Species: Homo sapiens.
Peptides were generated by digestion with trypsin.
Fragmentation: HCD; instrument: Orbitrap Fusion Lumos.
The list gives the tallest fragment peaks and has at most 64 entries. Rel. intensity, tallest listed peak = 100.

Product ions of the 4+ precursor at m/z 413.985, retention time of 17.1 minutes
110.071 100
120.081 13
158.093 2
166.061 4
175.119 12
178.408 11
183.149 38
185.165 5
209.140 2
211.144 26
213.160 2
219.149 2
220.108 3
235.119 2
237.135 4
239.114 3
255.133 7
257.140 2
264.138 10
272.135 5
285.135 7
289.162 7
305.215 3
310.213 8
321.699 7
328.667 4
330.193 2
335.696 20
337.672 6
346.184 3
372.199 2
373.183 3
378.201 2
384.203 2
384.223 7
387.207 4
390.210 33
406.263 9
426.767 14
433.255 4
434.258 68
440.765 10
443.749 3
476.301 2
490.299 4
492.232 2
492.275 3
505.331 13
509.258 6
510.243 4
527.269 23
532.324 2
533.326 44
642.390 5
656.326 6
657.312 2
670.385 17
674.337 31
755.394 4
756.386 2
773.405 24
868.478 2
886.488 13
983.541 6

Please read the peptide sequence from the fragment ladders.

Precursor m/z 413.985 at 4+ works out to 1651.911 Da neutral mass.

y fragments, read from the C-terminus, starting with one water and one proton (19.018):
y1 175.119: +156.101 = R
y2 289.162: +114.043 = N
y3 390.210: +101.048 = T
y4 527.269: +137.059 = H
y5 674.337: +147.068 = F
y6 773.405: +99.068 = V
y7 886.488: +113.083 = L/I
y8 983.541: +97.053 = P
Gap from the last y ion to MH+: 669.38 = residues left unassigned

The b series is read from the N-terminus and starts from a proton (1.007):
b1 434.258: +433.251 = E with the terminal +304.21
b2 533.326: +99.068 = V
b3 670.385: +137.059 = H

It matches (tmtpro)-EVHPLVFHTNR, which is 1651.912 Da by calculation. The mass differences alone cannot distinguish L from I.

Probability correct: 0.99
Matched peaks: 110.071 (imm. H), 120.081 (imm. F), 158.093 (y1-17), 175.119 (y1), 183.149 (int. PL-28), 185.165 (int. LV-28), 209.140 (int. VH-28), 211.144 (int. PL), 213.160 (int. LV), 235.119 (int. HP), 237.135 (int. VH), 239.114 (int. HT), 255.133 (y4-18^2), 257.140 (int. FH-28), 264.138 (y4^2), 272.135 (y2-17), 285.135 (int. FH), 289.162 (y2), 305.215 (tag ion), 310.213 (int. PLV), 328.667 (y5-18^2), 335.696 (b3^2), 337.672 (y5^2), 372.199 (y3-18), 373.183 (y3-17), 378.201 (y6-18^2), 384.203 (int. VFH), 384.223 (b4^2), 387.207 (y6^2), 390.210 (y3), 406.263 (a1), 434.258 (b1), 440.765 (b5^2), 443.749 (y7^2), 490.299 (b6^2), 492.275 (y8^2), 505.331 (a2), 509.258 (y4-18), 510.243 (y4-17), 527.269 (y4), 533.326 (b2), 642.390 (a3), 656.326 (y5-18), 657.312 (y5-17), 670.385 (b3), 674.337 (y5), 755.394 (y6-18), 756.386 (y6-17), 773.405 (y6), 868.478 (y7-18), 886.488 (y7), 983.541 (y8)